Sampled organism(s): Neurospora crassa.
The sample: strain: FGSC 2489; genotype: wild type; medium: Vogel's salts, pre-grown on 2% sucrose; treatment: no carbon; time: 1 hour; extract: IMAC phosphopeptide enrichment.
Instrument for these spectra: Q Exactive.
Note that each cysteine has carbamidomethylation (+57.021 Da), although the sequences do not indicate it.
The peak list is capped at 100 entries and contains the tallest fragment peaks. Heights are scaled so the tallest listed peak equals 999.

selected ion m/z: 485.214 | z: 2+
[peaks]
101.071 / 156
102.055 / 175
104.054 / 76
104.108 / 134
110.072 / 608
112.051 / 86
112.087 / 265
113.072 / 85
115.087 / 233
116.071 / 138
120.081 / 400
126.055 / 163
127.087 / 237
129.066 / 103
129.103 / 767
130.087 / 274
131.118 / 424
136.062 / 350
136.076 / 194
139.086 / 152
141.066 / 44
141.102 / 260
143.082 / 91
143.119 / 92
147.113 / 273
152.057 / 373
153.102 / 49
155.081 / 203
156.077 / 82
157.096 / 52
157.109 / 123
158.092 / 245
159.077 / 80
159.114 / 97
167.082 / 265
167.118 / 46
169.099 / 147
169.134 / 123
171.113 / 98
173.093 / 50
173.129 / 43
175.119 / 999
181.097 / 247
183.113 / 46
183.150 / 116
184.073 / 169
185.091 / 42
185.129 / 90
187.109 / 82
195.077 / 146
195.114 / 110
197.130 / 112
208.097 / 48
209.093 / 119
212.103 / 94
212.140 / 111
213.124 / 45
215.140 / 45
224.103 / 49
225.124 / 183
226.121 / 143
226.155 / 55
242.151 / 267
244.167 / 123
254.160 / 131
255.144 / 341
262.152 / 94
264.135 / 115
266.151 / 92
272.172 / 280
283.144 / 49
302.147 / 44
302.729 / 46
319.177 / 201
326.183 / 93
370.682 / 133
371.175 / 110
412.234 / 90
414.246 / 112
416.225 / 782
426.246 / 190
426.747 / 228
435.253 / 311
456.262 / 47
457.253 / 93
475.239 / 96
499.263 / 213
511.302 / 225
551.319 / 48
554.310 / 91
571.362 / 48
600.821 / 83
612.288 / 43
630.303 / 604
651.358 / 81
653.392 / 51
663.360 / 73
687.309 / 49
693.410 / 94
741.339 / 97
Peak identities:
175.12 → y1+ +R
262.15 → y2+ +S
319.18 → y3+ +G
416.23 → y4+ +P
242.15 → b2+ +LQ
157.11 → y1-H2O+
158.09 → y1-NH3+
302.15 → y3-NH3+
499.26 → y5-H3PO4+
630.30 → y6-H3PO4+
225.12 → b2-NH3+
101.07 → immonium Q
104.05 → immonium M
112.09 → immonium R-NH3
Match: LQMT[+79.9663]PGSR
Est. probability: 99%
Modifications: phosphorylation on T4; Monoisotopic mass: 968.4151 Da; Intensity explained: 25%; Residues whose order the peaks leave open: L1-Q2, M3-T4